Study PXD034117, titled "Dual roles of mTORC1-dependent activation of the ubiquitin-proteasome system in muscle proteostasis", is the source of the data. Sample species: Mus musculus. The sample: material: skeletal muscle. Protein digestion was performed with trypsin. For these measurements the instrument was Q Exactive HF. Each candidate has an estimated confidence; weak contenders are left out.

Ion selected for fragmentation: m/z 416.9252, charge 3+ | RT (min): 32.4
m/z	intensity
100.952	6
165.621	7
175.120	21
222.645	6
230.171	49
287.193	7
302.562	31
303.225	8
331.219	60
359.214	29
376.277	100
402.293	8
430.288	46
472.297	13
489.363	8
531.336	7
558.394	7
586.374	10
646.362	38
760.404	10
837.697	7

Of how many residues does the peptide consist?
7 amino acid residues.

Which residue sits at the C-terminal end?
Residue: lysine (K).

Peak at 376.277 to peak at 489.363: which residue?
The spacing comes out at 113.086. That corresponds to leucine or isoleucine (L/I), residue mass 113.084.

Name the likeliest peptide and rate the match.
[TMT6plex]-TVSENLK[TMT6plex]
Confidence: 95%
Other candidates: none close

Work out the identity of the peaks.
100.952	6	n/a
165.621	7	n/a
175.120	21	n/a
222.645	6	n/a
230.171	49	tag ion
287.193	7	n/a
302.562	31	n/a
303.225	8	a1
331.219	60	b1
359.214	29	n/a
376.277	100	y1
402.293	8	a2
430.288	46	b2
472.297	13	n/a
489.363	8	y2
531.336	7	n/a
558.394	7	n/a
586.374	10	y3-NH3
646.362	38	b4
760.404	10	b5
837.697	7	n/a

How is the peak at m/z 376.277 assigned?
m/z 376.277 is labelled y1, which refers to the last residue (K), charge 1+.